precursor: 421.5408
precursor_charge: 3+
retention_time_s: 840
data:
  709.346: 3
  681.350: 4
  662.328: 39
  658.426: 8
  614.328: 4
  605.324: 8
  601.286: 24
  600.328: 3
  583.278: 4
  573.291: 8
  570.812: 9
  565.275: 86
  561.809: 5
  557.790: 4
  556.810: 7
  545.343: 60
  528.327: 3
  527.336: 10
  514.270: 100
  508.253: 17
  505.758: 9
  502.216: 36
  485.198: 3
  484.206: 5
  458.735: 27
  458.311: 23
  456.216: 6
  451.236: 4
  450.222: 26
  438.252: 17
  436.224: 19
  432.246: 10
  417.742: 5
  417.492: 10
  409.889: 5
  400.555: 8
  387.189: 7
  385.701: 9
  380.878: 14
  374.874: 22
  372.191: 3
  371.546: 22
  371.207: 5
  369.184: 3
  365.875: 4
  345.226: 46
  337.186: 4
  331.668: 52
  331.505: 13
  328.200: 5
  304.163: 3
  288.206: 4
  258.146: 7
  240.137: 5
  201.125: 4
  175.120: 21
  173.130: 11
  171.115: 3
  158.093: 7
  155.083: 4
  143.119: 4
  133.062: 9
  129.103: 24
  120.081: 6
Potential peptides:
* KEEDVPGGFER	0.99
PTMs: none; Elemental formula: C54H83N15O20; Monoisotopic mass: 1261.5939 Da; Error: +5.3 ppm; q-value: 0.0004; Termini: one end was not made by the enzyme; Residues whose order the peaks leave open: K1-E2
Ion assignments: 565.275 -> y(5) | 331.668 -> y(6)^2+ | 662.328 -> y(6) | 502.216 -> b(4) | 601.286 -> b(5) | 175.120 -> y(1) | 508.253 -> y(4) | 573.291 -> a(5) | 258.146 -> b(2) | 387.189 -> b(3) | 158.093 -> y(1)-NH3 | 120.081 -> F immonium | 240.137 -> b(2)-H2O | 484.206 -> b(4)-H2O | 583.278 -> b(5)-H2O | 451.236 -> y(3) | 304.163 -> y(2)

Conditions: Source species: Desulfofundulus sp. TPOSR. Conditions of this sample: strain: TPOSR (DSM 110707); genome: GCF_011393055.1; material: cells; time: mid-exponential phase. For digestion, trypsin was used. Acquisition details: instrument Orbitrap Exploris 480, fragmentation HCD.